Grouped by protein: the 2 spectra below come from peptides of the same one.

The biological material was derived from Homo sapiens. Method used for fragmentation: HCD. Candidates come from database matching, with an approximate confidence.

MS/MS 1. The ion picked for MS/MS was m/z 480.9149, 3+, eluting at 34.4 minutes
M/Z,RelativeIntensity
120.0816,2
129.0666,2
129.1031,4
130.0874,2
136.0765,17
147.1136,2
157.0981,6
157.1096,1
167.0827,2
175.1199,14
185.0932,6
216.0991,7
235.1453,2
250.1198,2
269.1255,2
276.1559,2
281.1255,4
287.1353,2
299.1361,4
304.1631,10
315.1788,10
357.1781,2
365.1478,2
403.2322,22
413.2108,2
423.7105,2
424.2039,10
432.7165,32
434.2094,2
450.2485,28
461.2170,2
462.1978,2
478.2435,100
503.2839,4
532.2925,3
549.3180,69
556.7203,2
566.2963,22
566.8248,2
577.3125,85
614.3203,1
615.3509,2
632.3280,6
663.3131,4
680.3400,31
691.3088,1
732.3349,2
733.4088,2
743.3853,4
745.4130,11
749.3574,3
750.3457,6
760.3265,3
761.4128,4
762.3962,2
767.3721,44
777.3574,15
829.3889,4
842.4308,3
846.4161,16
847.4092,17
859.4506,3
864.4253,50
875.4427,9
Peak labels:
m/z 175.1199: y1
m/z 304.1631: y2
m/z 403.2322: y3
m/z 566.2963: y4
m/z 680.3400: y5
m/z 767.3721: y6
m/z 864.4253: y7
m/z 432.7165: y7 2+
m/z 315.1788: b3
m/z 478.2435: b4
m/z 577.3125: b5
m/z 875.4427: b8
m/z 157.1096: y1-H2O
m/z 287.1353: y2-NH3
m/z 663.3131: y5-NH3
m/z 749.3574: y6-H2O
m/z 750.3457: y6-NH3
m/z 846.4161: y7-H2O
m/z 423.7105: y7-H2O 2+
m/z 424.2039: y7-NH3 2+
m/z 461.2170: b4-NH3
m/z 743.3853: b7-H2O
m/z 450.2485: a4
m/z 549.3180: a5
m/z 157.0981: int PS-CO
m/z 167.0827: int PS-H2O
m/z 185.0932: int PS
m/z 281.1255: int PSN-H2O
m/z 299.1361: int PSN
m/z 365.1478: int SNY
m/z 462.1978: int PSNY
m/z 136.0765: imm Y
Sequences that fit:
- RTGYVPSNYVER | very high

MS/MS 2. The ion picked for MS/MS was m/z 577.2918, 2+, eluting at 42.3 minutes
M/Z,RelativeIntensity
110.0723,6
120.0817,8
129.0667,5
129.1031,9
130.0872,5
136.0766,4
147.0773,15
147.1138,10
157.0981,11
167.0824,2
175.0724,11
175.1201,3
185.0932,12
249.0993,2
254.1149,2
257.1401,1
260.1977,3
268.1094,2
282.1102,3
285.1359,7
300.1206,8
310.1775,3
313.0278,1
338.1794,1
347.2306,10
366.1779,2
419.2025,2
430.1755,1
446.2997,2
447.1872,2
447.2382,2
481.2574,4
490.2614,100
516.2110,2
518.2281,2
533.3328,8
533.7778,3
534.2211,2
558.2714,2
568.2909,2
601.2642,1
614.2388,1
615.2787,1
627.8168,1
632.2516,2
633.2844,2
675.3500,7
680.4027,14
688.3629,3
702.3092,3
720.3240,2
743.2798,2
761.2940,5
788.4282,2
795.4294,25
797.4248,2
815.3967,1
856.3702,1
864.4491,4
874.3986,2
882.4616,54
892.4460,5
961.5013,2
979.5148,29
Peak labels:
m/z 147.1138: y1
m/z 260.1977: y2
m/z 347.2306: y3
m/z 446.2997: y4
m/z 533.3328: y5
m/z 680.4027: y6
m/z 795.4294: y7
m/z 882.4616: y8
m/z 979.5148: y9
m/z 490.2614: y9 2+
m/z 533.7778: y10 2+
m/z 175.0724: b2
m/z 129.1031: y1-H2O
m/z 130.0872: y1-NH3
m/z 864.4491: y8-H2O
m/z 961.5013: y9-H2O
m/z 481.2574: y9-H2O 2+
m/z 254.1149: b3-H2O
m/z 147.0773: a2
m/z 568.2909: p-H2O 2+
m/z 157.0981: int SP-CO
m/z 167.0824: int SP-H2O
m/z 185.0932: int SP
m/z 282.1102: int PSD-H2O
m/z 300.1206: int PSD
m/z 447.1872: int PSDF
m/z 534.2211: int PSDFS
m/z 120.0817: imm F
Sequences that fit:
- SSPSDFSVSLK | very high

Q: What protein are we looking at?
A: Cytoplasmic protein NCK2 (NCK2, O43639).

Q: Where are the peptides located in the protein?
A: RTGYVPSNYVER (47-58), SSPSDFSVSLK (315-325).

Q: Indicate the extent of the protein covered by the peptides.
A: They account for 23 of the protein's 380 residues (6%).